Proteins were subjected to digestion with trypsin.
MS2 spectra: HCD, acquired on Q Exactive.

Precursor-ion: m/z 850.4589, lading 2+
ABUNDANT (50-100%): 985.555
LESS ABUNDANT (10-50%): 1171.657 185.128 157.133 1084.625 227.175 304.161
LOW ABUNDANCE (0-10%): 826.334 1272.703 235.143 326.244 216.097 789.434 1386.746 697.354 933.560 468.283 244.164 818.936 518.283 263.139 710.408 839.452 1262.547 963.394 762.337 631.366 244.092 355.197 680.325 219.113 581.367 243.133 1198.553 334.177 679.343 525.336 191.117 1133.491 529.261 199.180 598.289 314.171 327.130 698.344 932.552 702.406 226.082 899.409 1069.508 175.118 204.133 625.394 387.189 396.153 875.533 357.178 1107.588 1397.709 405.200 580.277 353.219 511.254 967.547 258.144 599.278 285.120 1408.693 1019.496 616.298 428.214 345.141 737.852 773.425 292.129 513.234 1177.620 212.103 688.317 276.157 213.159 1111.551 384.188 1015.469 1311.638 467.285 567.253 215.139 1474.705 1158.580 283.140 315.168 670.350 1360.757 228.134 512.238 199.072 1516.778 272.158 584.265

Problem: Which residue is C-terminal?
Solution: Lysine [K].

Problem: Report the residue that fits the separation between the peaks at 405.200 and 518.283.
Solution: Gap 113.083: leucine or isoleucine (L/I), residue mass 113.084.

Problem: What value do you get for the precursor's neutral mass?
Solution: It is 1698.903 Da, since (m/z − 1.00728) × 2 gives that value.

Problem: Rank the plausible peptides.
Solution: ALENTSVPVSALLEEK
Est. probability: 99%
Competing matches: nothing close

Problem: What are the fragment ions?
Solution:
157.133 → a2
185.128 → b2
215.139 → LE-CO internal
216.097 → NT internal
226.082 → EN-H2O internal
243.133 → LE internal
244.092 → EN internal
258.144 → y2-H2O
272.158 → SAL internal
276.157 → y2
314.171 → b3
327.130 → ENT-H2O internal
345.141 → ENT internal
355.197 → PVSA internal
357.178 → LEN internal
387.189 → y3-H2O
405.200 → y3
428.214 → b4
468.283 → PVSAL internal
511.254 → b5-H2O
512.238 → b5-NH3
518.283 → y4
529.261 → b5
581.367 → PVSALL internal
598.289 → b6-H2O
616.298 → b6
631.366 → y5
697.354 → b7-H2O
702.406 → y6
789.434 → y7
967.547 → y9-H2O
985.555 → y9
1084.625 → y10
1171.657 → y11
1272.703 → y12
1386.746 → y13
Probable second peptide in the scan: ILVIEGLHPM[+15.9949]YDER, charge 2, m/z 850.94; its peaks: y1 175.118, b2 227.175, y2 304.161, b3 326.244, b6 625.394, y6 826.334, b8 875.533, y7 963.394, y10 1262.547, b12 1397.709, y12 1474.705